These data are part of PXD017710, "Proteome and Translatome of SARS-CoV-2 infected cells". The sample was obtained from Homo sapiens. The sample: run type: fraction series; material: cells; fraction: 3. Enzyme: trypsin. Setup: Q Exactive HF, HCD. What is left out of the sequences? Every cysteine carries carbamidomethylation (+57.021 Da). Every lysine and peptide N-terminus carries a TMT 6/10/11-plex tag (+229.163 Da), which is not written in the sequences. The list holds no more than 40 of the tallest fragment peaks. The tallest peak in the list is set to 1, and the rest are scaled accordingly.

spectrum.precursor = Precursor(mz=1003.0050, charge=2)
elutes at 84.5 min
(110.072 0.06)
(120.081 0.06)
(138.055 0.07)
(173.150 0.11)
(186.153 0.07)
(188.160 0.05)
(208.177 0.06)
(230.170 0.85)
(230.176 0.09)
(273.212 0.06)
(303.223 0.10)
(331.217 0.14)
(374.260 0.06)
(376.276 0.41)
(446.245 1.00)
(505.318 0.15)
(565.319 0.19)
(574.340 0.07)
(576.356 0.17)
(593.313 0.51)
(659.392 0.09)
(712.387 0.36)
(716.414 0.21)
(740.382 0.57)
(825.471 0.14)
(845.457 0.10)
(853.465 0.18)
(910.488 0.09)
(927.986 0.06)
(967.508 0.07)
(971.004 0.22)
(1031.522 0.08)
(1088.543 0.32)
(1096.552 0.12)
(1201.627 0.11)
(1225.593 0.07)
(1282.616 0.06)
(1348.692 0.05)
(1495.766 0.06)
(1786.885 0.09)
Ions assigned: 120.08 (imm(F)), 230.17 (cleaved tag), 303.22 (a(1)+), 331.22 (b(1)+), 376.28 (y(1)+), 446.25 (b(2)+), 505.32 (y(2)+), 565.32 (a(3)+), 576.36 (y(3)+), 593.31 (b(3)+), 659.39 (y(4)-CH4SO+), 712.39 (a(4)+), 716.41 (y(5)-CH4SO+), 740.38 (b(4)+), 825.47 (a(5)+), 845.46 (y(6)-CH4SO+), 853.47 (b(5)+), 910.49 (b(6)+), 967.51 (b(7)+), 971.00 (precursor-CH4SO++), 1031.52 (y(8)-CH4SO+), 1088.54 (y(9)-CH4SO+), 1096.55 (b(8)+), 1201.63 (y(10)-CH4SO+), 1225.59 (b(9)+), 1282.62 (b(10)+), 1348.69 (y(11)-CH4SO+), 1495.77 (y(12)-CH4SO+)
Match: TDFFIGGEEGM(ox)AEK
Probability correct: 0.99
PTMs: oxidation on M11 | Elemental formula: C83[13C]8H139N17[15N]2O29S | Precursor mass error: +1.9 ppm | Explained intensity: 88% | Cleavages seen: 13 of 13 | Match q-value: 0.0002 | Protein: Nuclear migration protein nudC (NUDC, Q9Y266) | Protein positions: 40-53 | Species: Homo sapiens | Order not shown by the fragments: none